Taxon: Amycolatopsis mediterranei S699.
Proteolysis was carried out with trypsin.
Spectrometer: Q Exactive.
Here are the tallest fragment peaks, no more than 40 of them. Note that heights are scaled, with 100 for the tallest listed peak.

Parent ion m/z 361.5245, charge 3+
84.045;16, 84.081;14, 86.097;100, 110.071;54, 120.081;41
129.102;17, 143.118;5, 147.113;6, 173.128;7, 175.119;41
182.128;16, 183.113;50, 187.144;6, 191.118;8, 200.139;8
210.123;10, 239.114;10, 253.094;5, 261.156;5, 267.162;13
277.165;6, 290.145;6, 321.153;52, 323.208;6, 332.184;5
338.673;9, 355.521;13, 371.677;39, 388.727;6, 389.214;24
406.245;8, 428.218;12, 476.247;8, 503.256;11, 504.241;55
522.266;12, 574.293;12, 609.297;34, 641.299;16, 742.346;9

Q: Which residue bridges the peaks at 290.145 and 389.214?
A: gap=99.069; residue=valine (V); residue mass=99.068

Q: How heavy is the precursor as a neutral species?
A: Result 1081.552 Da; calc: (m/z − 1.00728) × 3.

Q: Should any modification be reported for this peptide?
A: No, none.

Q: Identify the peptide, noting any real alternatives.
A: QVLTHDVDR
Confidence in the match: secure, 99%

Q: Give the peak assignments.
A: {"imm Q-NH3": 84.05, "imm L/I": 86.10, "imm H": 110.07, "y1": 175.12, "a2": 200.14, "b2-H2O": 210.12, "internal TH": 239.11, "internal HD": 253.09, "y2": 290.15, "y5^2+": 321.15, "b3-H2O": 323.21, "b6-H2O^2+": 338.67, "precursor-H2O^3+": 355.52, "y6^2+": 371.68, "y3": 389.21, "y7^2+": 428.22, "y4": 504.24, "y5": 641.30, "y6": 742.35}

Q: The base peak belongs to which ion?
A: You are looking at imm L/I at m/z 86.097, which corresponds to the immonium ion of leucine or isoleucine.

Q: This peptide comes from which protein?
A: Trehalose-6-phosphate synthase (RAM_44490, A0A9R0P710), residues 457 to 465.